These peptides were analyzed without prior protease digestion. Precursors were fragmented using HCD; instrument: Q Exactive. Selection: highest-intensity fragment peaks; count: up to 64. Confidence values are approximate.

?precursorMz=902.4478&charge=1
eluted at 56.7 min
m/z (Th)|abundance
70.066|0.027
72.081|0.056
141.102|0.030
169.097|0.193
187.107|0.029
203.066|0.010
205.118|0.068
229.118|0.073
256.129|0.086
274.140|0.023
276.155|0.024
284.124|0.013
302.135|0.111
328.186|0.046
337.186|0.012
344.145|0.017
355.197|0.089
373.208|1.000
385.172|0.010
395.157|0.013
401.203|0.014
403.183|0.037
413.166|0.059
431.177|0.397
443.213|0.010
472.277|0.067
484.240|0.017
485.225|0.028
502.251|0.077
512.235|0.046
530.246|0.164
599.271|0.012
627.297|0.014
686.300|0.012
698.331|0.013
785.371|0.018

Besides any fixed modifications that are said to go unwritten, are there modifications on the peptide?
No.

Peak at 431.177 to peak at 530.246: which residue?
The gap is 99.069, which matches valine (V), residue mass 99.068.

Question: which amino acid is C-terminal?
Valine, written V.

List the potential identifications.
SDVEVPASV - confident

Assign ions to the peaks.
P immonium 70.066, V immonium 72.081, PA-CO internal 141.102, PA internal 169.097, y2-H2O 187.107, b2 203.066, y2 205.118, VE internal 229.118, PAS internal 256.129, a3 274.140, y3 276.155, b3 302.135, VEV internal 328.186, DVE internal 344.145, y4-H2O 355.197, y4 373.208, a4 403.183, b4-H2O 413.166, b4 431.177, DVEV internal 443.213, y5 472.277, a5 502.251, b5-H2O 512.235, b5 530.246, b6 627.297, b7 698.331, b8 785.371